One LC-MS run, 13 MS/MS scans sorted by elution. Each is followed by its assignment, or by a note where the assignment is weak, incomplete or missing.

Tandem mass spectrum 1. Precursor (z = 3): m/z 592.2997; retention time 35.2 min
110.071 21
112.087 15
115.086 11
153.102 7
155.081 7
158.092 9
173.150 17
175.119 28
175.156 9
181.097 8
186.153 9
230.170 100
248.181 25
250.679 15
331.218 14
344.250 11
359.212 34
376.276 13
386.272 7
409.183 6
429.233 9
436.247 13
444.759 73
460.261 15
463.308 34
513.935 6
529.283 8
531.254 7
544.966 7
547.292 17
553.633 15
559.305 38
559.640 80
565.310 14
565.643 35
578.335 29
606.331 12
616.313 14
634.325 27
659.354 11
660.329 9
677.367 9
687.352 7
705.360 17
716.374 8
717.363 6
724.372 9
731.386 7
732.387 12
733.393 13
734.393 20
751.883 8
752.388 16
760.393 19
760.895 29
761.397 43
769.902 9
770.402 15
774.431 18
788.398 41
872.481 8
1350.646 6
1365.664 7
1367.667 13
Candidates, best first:
#1 [+229.1629]-ETSSAT[+79.9663]PGRDSK[+229.1629] selected as M+1 (almost certain)
Chemical formula: C64[13C]8H123N18[15N]2O29P | Matched intensity: 55%
Interpreted peaks: tag ion 230.170 | prec-H3PO4+++ isotope 559.640 | y6++ 444.759 | b6-H3PO4+ 788.398 | prec-H3PO4+++ 559.305 | y2+ 463.308 | b1+ 359.212 | y3+ 578.335 | b4+ 634.325 | y5-NH3+ 774.431 | b5+ 705.360 | b3+ 547.292 | Imm-R-NH3 112.087 | b2+ 460.261 | b4-H2O+ 616.313 | y9-H3PO4++ 565.310 | a1+ 331.218 | y6-NH3++ 436.247 | y1+ 376.276 | a4+ 606.331 | y11-H3PO4++ 659.354 | a5+ 677.367 | b3-H2O+ 529.283 | b5-H2O+ 687.352

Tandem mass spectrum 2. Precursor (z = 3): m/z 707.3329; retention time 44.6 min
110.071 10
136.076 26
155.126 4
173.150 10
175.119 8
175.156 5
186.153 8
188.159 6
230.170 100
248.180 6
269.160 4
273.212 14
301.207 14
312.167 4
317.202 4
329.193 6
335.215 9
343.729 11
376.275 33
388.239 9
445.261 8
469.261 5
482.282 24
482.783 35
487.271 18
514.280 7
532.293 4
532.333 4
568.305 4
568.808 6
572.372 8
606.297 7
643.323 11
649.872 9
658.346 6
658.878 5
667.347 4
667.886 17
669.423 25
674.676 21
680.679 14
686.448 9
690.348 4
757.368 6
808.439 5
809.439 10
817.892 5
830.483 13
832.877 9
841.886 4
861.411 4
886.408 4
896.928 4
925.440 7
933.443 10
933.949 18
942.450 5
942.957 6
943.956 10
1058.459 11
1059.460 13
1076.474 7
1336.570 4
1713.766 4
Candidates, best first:
#1 [+229.1629]-ASGS[+79.9663]ENEGDYNPGRK[+229.1629] selected as M+1 (highly likely)
Chemical formula: C79[13C]8H138N23[15N]2O34P | Matched intensity: 55%
Interpreted peaks: tag ion 230.170 | y6++ isotope 482.783 | y1+ 376.275 | Imm-Y 136.076 | y4-NH3+ 669.423 | y6++ 482.282 | b1+ 301.207 | a1+ 273.212 | b9-H3PO4+ isotope 1059.460 | b9-H3PO4+ 1058.459 | y4++ 343.729 | b5-H3PO4+ 643.323 | y4-NH3++ 335.215 | b2+ 388.239 | y4+ 686.448 | b3+ 445.261 | y3-NH3+ 572.372 | b4-H3PO4+ 514.280 | y8++ isotope 568.808 | b6-H3PO4+ 757.368 | b7-H3PO4+ 886.408 | y8++ 568.305

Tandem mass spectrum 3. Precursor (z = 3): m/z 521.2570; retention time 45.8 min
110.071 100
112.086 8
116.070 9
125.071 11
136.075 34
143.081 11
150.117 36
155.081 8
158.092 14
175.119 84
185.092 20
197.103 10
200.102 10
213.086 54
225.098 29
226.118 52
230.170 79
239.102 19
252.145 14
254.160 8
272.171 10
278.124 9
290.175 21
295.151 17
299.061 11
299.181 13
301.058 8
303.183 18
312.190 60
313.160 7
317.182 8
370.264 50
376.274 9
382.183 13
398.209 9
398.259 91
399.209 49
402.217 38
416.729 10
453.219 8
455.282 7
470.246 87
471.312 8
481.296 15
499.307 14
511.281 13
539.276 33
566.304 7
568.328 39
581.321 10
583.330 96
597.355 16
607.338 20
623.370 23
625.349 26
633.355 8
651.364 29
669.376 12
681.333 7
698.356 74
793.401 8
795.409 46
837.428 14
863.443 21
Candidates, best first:
#1 [+229.1629]-PATS[+79.9663]TPDLASHR (about even)
#2 [+229.1629]-PATST[+79.9663]PDLASHR (about even)
The doubt is over which residue is modified.
Interpreted peaks, assuming the first: Imm-H 110.071 | y5+ 583.330 | b2+ 398.259 | y4+ 470.246 | y1+ 175.119 | tag ion 230.170 | y6+ 698.356 | internal PD 213.086 | a2+ 370.264 | y3+ 399.209 | y7+ 795.409 | b4-H3PO4+ 568.328 | internal SH 225.098 | internal PD-CO 185.092 | y2-NH3+ 295.151 | b3-H2O+ 481.296 | y1-NH3+ 158.092 | b3+ 499.307 | y3-NH3+ 382.183 | b5-H3PO4+ 669.376 | internal SH-CO 197.103 | y7++ 398.209 | y4-NH3+ 453.219 | a3+ 471.312 | Imm-R-NH3 112.086 | y5-NH3+ 566.304 | y6-NH3+ 681.333

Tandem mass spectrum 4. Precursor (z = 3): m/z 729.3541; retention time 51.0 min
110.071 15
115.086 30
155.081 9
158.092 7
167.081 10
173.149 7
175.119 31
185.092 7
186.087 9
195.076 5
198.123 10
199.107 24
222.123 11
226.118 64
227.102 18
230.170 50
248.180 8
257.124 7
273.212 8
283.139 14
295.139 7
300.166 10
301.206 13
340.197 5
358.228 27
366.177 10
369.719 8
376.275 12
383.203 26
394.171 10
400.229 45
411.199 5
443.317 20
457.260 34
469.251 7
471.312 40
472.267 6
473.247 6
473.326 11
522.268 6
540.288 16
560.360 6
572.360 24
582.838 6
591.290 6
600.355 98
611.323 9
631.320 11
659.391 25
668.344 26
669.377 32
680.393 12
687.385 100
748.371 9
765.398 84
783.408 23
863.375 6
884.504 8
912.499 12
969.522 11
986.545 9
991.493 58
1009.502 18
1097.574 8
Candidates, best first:
#1 [+229.1629]-AGLESPQGQPEPGAAS[+79.9663]PQR (almost certain)
Chemical formula: C86[13C]4H146N26[15N]O34P | Matched intensity: 76%
Interpreted peaks: b5+ 687.385 | b4+ 600.355 | y8-H3PO4+ 765.398 | internal PQ 226.118 | y10-H3PO4+ 991.493 | tag ion 230.170 | y3+ 400.229 | b3+ 471.312 | b5-H2O+ 669.377 | y1+ 175.119 | b2+ 358.228 | y3-NH3+ 383.203 | y7-H3PO4+ 668.344 | a5+ 659.391 | internal PE-CO 199.107 | a4+ 572.360 | a3+ 443.317 | internal PE 227.102 | y5-H3PO4+ 540.288 | internal PQG 283.139 | b1+ 301.206 | b7+ 912.499 | b8+ 969.522 | internal SP-H2O 167.081 | internal PQ-CO 198.123 | internal PG 155.081 | y6-H3PO4+ 611.323 | internal QG 186.087 | a1+ 273.212 | b9+ 1097.574 | a7+ 884.504 | y4-H3PO4+ 469.251 | internal SP 185.092 | y1-NH3+ 158.092 | y8+ 863.375 | internal PQGQ 411.199

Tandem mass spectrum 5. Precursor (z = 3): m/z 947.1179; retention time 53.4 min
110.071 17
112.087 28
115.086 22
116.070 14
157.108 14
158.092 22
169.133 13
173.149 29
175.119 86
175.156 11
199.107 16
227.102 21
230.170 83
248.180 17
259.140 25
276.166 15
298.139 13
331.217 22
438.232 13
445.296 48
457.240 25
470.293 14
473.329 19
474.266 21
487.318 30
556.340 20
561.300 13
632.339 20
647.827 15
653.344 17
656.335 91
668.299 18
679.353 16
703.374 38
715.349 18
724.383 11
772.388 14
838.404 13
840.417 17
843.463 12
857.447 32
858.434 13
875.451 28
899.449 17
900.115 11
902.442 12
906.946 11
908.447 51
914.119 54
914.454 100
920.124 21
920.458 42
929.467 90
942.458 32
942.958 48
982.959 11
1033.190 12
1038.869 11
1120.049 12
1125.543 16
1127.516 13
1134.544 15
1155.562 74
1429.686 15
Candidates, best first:
#1 [+229.1629]-TRSWDS[+79.9663]SSPVDRPEPEAASPTTR selected as M+1 (about even)
#2 [+229.1629]-TRSWDSSS[+79.9663]PVDRPEPEAASPTTR selected as M+1 (less likely)
#3 [+229.1629]-TRSWDSS[+79.9663]SPVDRPEPEAASPTTR selected as M+1 (less likely)
The doubt is over which residue is modified.
Interpreted peaks, assuming the first: prec-H3PO4+++ isotope 914.454 | y12++ 656.335 | y9+ 929.467 | y1+ 175.119 | tag ion 230.170 | y11+ 1155.562 | prec-H3PO4+++ 914.119 | y7+ 703.374 | b5-H2O+ 857.447 | b2+ 487.318 | b5+ 875.451 | Imm-R-NH3 112.087 | y4-NH3+ 457.240 | y2-NH3+ 259.140 | b1+ 331.217 | y1-NH3+ 158.092 | internal PE 227.102 | y4+ 474.266 | b3-H2O+ 556.340 | y6+ 632.339 | b11-H3PO4++ 715.349 | internal PT 199.107 | y2+ 276.166 | y12-NH3++ 647.827 | b11-H3PO4+ 1429.686 | y1-H2O+ 157.108 | b2-NH3+ 470.293 | b5-NH3+ 858.434 | b5++ 438.232 | internal PEA 298.139 | y21-H3PO4++ 1127.516 | y5+ 561.300

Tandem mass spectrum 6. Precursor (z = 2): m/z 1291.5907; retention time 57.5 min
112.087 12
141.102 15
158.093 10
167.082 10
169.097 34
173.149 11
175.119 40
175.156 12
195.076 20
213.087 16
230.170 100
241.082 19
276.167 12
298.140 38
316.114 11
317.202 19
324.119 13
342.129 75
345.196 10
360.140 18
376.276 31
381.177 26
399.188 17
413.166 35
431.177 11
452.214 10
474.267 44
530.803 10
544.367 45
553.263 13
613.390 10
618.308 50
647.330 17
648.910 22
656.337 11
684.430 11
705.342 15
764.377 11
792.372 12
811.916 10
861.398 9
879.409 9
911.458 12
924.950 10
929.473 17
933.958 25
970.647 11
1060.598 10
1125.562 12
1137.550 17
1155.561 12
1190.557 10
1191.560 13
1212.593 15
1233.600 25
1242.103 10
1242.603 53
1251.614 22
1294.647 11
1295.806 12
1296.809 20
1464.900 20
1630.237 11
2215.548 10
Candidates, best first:
#1 [+229.1629]-SWDSSSPVDRPEPEAAS[+79.9663]PTTR selected as M+1 (more likely than not)
#2 [+229.1629]-SWDSSS[+79.9663]PVDRPEPEAASPTTR selected as M+1 (less likely)
The doubt is over which residue is modified.
Interpreted peaks, assuming the first: tag ion 230.170 | prec-H3PO4++ isotope 1242.603 | b3+ 618.308 | y4+ 474.267 | y1+ 175.119 | internal PEA 298.140 | b1+ 317.202 | y12-H3PO4++ 647.330 | internal SPVD 399.188 | y11-H3PO4+ 1137.550 | b4+ 705.342 | b9+ isotope 1191.560 | y2+ 276.167 | y9-H3PO4+ 911.458 | b5+ 792.372 | Imm-R-NH3 112.087 | a5+ 764.377 | b9+ 1190.557 | prec-H3PO4++ 1242.103 | y1-NH3+ 158.093 | b6+ 879.409 | b6-H2O+ 861.398

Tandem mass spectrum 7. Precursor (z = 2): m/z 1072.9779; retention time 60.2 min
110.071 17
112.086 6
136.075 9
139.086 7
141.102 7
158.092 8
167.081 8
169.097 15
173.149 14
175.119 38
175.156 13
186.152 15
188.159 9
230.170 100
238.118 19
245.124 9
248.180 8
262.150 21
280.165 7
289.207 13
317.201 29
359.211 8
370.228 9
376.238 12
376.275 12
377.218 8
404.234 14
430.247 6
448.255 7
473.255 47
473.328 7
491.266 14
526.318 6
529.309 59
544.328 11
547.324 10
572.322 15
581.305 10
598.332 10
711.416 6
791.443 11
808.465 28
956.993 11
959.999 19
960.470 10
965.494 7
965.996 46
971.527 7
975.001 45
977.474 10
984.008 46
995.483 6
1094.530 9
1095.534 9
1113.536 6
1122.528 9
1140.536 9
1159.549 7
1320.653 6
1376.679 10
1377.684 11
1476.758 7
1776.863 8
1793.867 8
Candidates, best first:
#1 [+229.1629]-SSS[+79.9663]VGSSSSYPIS[+79.9663]PAVSR selected as M+1 (less likely)
#2 [+229.1629]-SSSVGS[+79.9663]SSSYPIS[+79.9663]PAVSR selected as M+1 (less likely)
#3 [+229.1629]-SSSVGSS[+79.9663]SSYPIS[+79.9663]PAVSR selected as M+1 (less likely)
#4 [+229.1629]-SSSVGSSSS[+79.9663]YPIS[+79.9663]PAVSR selected as M+1 (less likely)
The doubt is over which residue is modified.
Interpreted peaks, assuming the first: tag ion 230.170 | y5+ 529.309 | b3-H3PO4+ 473.255 | y1+ 175.119 | b1+ 317.201 | y8-H3PO4+ 808.465 | y2+ 262.150 | b4-H3PO4+ 572.322 | b2+ 404.234 | a1+ 289.207 | a2+ 376.238 | y14-H3PO4+ isotope 1377.684 | y6-H3PO4+ 598.332 | y14-H3PO4+ 1376.679 | b9-H3PO4+ 977.474 | b10-H3PO4+ 1140.536 | Imm-Y 136.075 | y2-NH3+ 245.124 | y1-NH3+ 158.092 | y9-H3PO4+ 971.527 | Imm-R-NH3 112.086 | y7-H3PO4+ 711.416

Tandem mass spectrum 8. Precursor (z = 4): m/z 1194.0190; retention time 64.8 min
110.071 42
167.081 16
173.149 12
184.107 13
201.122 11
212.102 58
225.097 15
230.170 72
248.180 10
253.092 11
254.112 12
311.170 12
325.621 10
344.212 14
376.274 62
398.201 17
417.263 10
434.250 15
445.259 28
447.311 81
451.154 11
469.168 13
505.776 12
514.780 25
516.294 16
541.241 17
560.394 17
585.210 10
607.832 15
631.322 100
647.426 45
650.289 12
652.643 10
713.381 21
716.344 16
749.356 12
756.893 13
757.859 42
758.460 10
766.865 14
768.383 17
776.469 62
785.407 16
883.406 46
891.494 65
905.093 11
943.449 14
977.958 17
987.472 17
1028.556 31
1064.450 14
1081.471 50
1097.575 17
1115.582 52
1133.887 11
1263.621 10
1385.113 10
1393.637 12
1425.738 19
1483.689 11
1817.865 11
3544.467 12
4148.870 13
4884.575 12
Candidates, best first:
#1 [+229.1629]-NTADHDES[+79.9663]PPRTPT[+79.9663]GNAPSSES[+79.9663]DIDISSPNVSHDESIAK[+229.1629] (less likely)
#2 [+229.1629]-NTADHDES[+79.9663]PPRTPT[+79.9663]GNAPS[+79.9663]SESDIDISSPNVSHDESIAK[+229.1629] (less likely)
#3 [+229.1629]-NTADHDES[+79.9663]PPRTPT[+79.9663]GNAPSS[+79.9663]ESDIDISSPNVSHDESIAK[+229.1629] (less likely)
#4 [+229.1629]-NTADHDES[+79.9663]PPRTPT[+79.9663]GNAPSSESDIDIS[+79.9663]SPNVSHDESIAK[+229.1629] (less likely)
The doubt is over which residue is modified.
Interpreted peaks, assuming the first: b4+ 631.322 | y2+ 447.311 | tag ion 230.170 | y6+ 891.494 | y5+ 776.469 | y1+ 376.274 | internal PN 212.102 | y8+ 1115.582 | b8-H3PO4+ 1081.471 | b6+ 883.406 | y4+ 647.426 | Imm-H 110.071 | y7+ 1028.556 | b2+ 445.259 | y7++ 514.780 | y11++ 713.381 | y11+ 1425.738 | y8-H2O+ 1097.575 | b5+ 768.383 | y3+ 560.394 | internal SPNV 398.201 | b8-H3PO4++ 541.241 | b3+ 516.294 | b11-H3PO4++ 716.344 | internal SH 225.097 | y9++ 607.832 | b12-H3PO4++ 766.865 | b1+ 344.212 | internal SHDE 469.168 | y12++ 756.893 | internal PN-CO 184.107 | internal PNVSHD 650.289 | internal PNV 311.170 | y7-H2O++ 505.776 | internal IS 201.122 | internal DH 253.092 | a2+ 417.263 | y5-H2O+ 758.460

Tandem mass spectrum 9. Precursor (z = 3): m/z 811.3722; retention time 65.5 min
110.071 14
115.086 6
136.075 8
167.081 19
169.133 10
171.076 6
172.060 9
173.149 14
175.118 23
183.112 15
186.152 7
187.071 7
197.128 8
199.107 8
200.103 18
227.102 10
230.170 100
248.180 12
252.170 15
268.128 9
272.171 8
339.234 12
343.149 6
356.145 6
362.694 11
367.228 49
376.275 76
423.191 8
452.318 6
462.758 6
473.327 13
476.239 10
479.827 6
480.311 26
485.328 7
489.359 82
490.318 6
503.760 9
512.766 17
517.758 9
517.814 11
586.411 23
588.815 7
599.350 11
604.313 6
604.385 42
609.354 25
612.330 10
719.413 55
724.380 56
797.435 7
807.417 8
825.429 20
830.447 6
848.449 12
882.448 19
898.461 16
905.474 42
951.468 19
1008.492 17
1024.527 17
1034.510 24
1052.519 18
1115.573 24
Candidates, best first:
#1 [+229.1629]-HIEDTGS[+79.9663]T[+79.9663]PSIGEN[+0.9840]DLK[+229.1629] (highly likely)
Chemical formula: C91[13C]8H162N22[15N]2O42P2 | Matched intensity: 59%
Interpreted peaks: tag ion 230.170 | y2+ 489.359 | y1+ 376.275 | b4+ 724.380 | y4+ 719.413 | b1+ 367.228 | y6+ 905.474 | y3+ 604.385 | b2+ 480.311 | b3+ 609.354 | b5+ 825.429 | b7-H3PO4+ 951.468 | b6+ 882.448 | Imm-H 110.071 | a1+ 339.234 | y5+ 848.449 | b4++ 362.694 | b7-H3PO4++ 476.239 | b5-H2O+ 807.417 | a5+ 797.435 | internal GE 187.071 | y5-H2O+ 830.447 | a2+ 452.318

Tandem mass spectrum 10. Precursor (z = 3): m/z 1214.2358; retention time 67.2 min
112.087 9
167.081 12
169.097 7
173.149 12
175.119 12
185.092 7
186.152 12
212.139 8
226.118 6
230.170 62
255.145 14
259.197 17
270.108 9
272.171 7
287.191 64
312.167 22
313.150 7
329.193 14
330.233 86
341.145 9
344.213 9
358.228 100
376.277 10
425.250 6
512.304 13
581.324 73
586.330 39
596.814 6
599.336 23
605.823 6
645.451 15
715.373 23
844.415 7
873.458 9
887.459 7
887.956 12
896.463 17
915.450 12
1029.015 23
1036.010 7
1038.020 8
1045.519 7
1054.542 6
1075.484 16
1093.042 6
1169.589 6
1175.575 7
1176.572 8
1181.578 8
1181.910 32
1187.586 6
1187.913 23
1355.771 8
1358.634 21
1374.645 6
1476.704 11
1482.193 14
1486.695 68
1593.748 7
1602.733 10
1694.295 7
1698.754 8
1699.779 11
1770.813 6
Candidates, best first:
#1 [+229.1629]-GAPGS[+79.9663]PTQERPAGGLGEAPN[+0.9840]GAPSVC[+57.0215]AEEGSLGPR (highly likely)
Chemical formula: C145[13C]4H240N44[15N]O57PS | Matched intensity: 71%
Interpreted peaks: b2+ 358.228 | a2+ 330.233 | b5-H3PO4+ 581.324 | y15+ 1486.695 | b1+ 287.191 | tag ion 230.170 | y6+ 586.330 | y7+ 715.373 | b20-H3PO4++ 1029.015 | y3-NH3+ 312.167 | y13+ 1358.634 | a1+ 259.197 | y10+ 1075.484 | y3+ 329.193 | y2-NH3+ 255.145 | b4+ 512.304 | b17-H3PO4++ isotope 887.956 | y9+ 915.450 | internal PS-H2O 167.081 | y1+ 175.119 | internal PN[+0.9840]G 270.108 | Imm-R-NH3 112.087 | internal APN[+0.9840]G 341.145 | prec-H3PO4+++ 1181.578 | internal PS 185.092 | internal GAPS 313.150 | y8+ 844.415 | b17-H3PO4++ 887.459 | y2+ 272.171 | internal AP 169.097 | b22-H3PO4++ 1093.042 | b10-H3PO4++ 596.814 | internal APG 226.118 | y4-NH3+ 425.250

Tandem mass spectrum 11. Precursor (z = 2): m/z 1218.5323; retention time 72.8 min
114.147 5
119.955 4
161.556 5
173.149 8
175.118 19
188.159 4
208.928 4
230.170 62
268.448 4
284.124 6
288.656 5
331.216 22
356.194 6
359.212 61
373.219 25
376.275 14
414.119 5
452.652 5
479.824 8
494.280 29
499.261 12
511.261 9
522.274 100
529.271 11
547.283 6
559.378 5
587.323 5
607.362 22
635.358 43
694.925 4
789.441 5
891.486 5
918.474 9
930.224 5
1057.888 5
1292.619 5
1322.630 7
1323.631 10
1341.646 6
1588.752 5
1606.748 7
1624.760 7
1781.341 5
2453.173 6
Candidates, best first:
#1 [+229.1629]-EYIPGQ[+0.9840]PPLS[+79.9663]QSS[+79.9663]DSSPTR (less likely)
#2 [+229.1629]-EYIPGQPPLS[+79.9663]QS[+79.9663]SDSSPTR selected as M+1 (less likely)
#3 [+229.1629]-EYIPGQPPLS[+79.9663]QSSDSS[+79.9663]PTR selected as M+1 (less likely)
#4 [+229.1629]-EYIPGQPPLS[+79.9663]QSS[+79.9663]DSSPTR selected as M+1 (less likely)
Interpreted peaks, assuming the first: b2+ 522.274 | tag ion 230.170 | b1+ 359.212 | b3+ 635.358 | a2+ 494.280 | y3+ 373.219 | a3+ 607.362 | a1+ 331.216 | y1+ 175.118 | y5-H2O+ 529.271 | b6+ 918.474 | y5+ 547.283 | internal PGQ[+0.9840] 284.124 | y3-NH3+ 356.194

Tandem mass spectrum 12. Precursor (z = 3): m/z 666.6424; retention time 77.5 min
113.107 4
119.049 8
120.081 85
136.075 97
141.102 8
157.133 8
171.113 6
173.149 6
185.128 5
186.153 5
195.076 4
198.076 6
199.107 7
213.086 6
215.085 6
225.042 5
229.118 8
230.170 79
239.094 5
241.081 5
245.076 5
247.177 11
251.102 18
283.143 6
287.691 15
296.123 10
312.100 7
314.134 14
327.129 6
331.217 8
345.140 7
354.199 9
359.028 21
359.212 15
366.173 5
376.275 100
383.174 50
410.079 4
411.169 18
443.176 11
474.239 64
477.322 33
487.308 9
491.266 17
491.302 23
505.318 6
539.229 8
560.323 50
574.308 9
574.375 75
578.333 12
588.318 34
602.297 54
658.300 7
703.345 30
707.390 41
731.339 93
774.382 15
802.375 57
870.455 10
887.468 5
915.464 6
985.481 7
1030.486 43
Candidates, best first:
#1 [+229.1629]-EDQEALDYFS[+79.9663]DK[+229.1629] (almost certain)
Chemical formula: C79[13C]8H131N16[15N]2O33P | Matched intensity: 66%
Interpreted peaks: y1+ 376.275 | Imm-Y 136.075 | b4+ 731.339 | Imm-F 120.081 | tag ion 230.170 | b2+ 474.239 | b5+ 802.375 | b3+ 602.297 | y3-H3PO4+ 560.323 | b7+ 1030.486 | y4-H3PO4+ 707.390 | a4+ 703.345 | y2+ 491.302 | b1+ 359.212 | a5+ 774.382 | y5-H3PO4+ 870.455 | y4-H3PO4++ 354.199 | a3+ 574.308 | internal AL-CO 157.133 | a1+ 331.217 | internal LD 229.118 | y6-H3PO4+ 985.481 | y3+ 658.300 | b6+ 915.464 | a6+ 887.468 | internal AL 185.128

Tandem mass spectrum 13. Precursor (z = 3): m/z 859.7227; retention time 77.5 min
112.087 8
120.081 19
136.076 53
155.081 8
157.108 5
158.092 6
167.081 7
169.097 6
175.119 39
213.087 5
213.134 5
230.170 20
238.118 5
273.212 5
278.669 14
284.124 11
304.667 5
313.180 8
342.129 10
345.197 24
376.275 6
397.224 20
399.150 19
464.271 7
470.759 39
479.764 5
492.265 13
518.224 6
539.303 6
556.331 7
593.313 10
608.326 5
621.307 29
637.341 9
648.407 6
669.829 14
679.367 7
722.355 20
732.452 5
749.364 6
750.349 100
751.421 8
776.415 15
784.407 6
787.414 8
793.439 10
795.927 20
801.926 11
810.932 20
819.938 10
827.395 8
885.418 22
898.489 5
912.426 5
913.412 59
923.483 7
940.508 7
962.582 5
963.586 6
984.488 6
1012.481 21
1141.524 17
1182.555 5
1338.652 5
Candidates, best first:
#1 [+229.1629]-DFQEYVEPGEDFPAS[+79.9663]PQRR selected as M+1 (more likely than not)
Interpreted peaks: Imm-Y 136.076 | y1+ 175.119 | y8-H3PO4++ 470.759 | y11-H3PO4++ 621.307 | b1+ 345.197 | tag ion 230.170 | y7-H3PO4++ 397.224 | internal PGED 399.150 | Imm-F 120.081 | y12-H3PO4++ 669.829 | y4++ 278.669 | b2+ 492.265 | internal EPG 284.124 | y7-H3PO4+ 793.439 | Imm-R-NH3 112.087 | y5-H3PO4++ 313.180 | y4+ 556.331 | a2+ 464.271 | y8-H3PO4+ 940.508 | y4-NH3+ 539.303 | b4+ 749.364 | y1-NH3+ 158.092 | y1-H2O+ 157.108 | y12-H3PO4+ 1338.652 | b5+ 912.426

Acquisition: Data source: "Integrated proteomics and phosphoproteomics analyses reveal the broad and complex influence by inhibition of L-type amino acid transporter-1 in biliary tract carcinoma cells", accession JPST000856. Sample organism: Homo sapiens. Experimental condition: strain: HuCCT1; material: biliary tract cancer cells; extract: IMAC phosphopeptide enrichment. Proteins were subjected to digestion with trypsin. Measurements were performed with Q Exactive as the instrument.